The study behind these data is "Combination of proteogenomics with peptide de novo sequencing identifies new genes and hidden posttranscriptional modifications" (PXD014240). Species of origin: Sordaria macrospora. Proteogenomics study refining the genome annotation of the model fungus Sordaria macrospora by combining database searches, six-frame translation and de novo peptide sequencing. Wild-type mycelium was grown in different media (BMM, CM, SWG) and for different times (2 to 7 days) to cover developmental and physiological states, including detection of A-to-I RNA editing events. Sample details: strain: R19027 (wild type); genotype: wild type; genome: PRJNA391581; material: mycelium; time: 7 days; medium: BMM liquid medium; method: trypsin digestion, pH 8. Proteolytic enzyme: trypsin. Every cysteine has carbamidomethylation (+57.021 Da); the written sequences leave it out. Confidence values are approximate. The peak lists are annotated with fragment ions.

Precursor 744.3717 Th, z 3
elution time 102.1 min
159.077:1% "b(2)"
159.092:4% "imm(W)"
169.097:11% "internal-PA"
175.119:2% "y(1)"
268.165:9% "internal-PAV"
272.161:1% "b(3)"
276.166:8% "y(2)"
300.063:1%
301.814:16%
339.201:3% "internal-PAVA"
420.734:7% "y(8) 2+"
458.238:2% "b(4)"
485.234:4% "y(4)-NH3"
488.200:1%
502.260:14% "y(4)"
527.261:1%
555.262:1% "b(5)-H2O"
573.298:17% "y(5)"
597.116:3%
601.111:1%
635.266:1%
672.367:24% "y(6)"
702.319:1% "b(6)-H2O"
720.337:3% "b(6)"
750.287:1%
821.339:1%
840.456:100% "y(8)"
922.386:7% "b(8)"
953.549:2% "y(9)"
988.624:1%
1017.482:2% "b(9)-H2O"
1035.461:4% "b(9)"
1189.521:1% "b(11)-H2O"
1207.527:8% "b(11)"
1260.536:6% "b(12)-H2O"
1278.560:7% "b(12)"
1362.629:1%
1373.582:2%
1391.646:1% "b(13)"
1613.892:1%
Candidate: TGLWDFSDLGDALPAVAPETR [99%]
Mods: none; Precursor error: +1.2 ppm; Explained intensity: 89%; Source protein: Pro-apoptotic serine protease NMA111 (SMACR_12614, A0A8S8ZTL7); Position in protein: 646-666; Stretches of unproven order: T1-G2, D5-F6, S7-D8, G10-D11, P14-A15, P18-E19